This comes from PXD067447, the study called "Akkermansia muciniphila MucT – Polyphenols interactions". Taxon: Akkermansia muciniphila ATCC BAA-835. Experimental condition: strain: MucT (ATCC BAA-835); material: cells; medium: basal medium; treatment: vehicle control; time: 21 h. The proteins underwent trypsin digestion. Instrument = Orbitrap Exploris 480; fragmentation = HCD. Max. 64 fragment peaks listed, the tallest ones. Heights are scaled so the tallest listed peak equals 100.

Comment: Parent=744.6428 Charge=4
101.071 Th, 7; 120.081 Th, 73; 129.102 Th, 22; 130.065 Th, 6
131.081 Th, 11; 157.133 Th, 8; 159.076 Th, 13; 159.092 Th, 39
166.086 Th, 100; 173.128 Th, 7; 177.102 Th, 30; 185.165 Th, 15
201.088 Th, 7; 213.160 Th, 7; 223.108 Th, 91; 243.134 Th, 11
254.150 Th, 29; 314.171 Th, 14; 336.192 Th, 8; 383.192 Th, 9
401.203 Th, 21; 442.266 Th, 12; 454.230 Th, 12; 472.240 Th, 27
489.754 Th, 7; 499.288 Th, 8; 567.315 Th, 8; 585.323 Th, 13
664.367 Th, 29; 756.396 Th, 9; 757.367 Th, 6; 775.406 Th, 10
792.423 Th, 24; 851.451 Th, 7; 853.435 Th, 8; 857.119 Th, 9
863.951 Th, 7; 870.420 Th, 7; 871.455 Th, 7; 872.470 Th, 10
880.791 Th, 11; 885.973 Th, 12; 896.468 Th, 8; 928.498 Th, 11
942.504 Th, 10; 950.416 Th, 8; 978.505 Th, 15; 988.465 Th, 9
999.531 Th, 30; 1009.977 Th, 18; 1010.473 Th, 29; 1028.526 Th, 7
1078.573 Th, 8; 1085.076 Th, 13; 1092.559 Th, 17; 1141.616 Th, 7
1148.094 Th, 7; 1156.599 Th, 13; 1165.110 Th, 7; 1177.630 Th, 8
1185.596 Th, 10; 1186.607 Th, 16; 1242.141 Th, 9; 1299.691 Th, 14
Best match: ASLEAIAEDREKGVSTLLNWQKEALGF
P(correct): 99%
Monoisotopic mass: 2974.5400 Da
Precursor error: +0.7 ppm
Intensity explained: 67%
Backbone bonds with an ion: 13 of 26
Species: Akkermansia muciniphila
Precursor neutral mass: 2974.542 Da
Order not fixed by the main ion series: A1-S2, L3-E4, A7-L17, K22-E23
Ions assigned: {"101.071": "Imm-Q", "120.081": "Imm-F", "131.081": "a2", "159.076": "b2", "159.092": "Imm-W", "166.086": "y1", "201.088": "internal EA", "223.108": "y2", "243.134": "internal LE", "254.150": "b3-H2O", "314.171": "internal LEA", "336.192": "y3", "383.192": "b4-H2O", "401.203": "b4", "442.266": "internal TLLN", "454.230": "b5-H2O", "472.240": "b5", "489.754": "y8++", "567.315": "b6-H2O", "585.323": "b6", "664.367": "y6", "775.406": "y7-NH3", "792.423": "y7", "857.119": "b23+++", "880.791": "b24+++", "885.973": "b17++", "942.504": "b18++", "978.505": "y8", "999.531": "b19++", "1092.559": "y9", "1148.094": "b21-NH3++", "1156.599": "b21++"}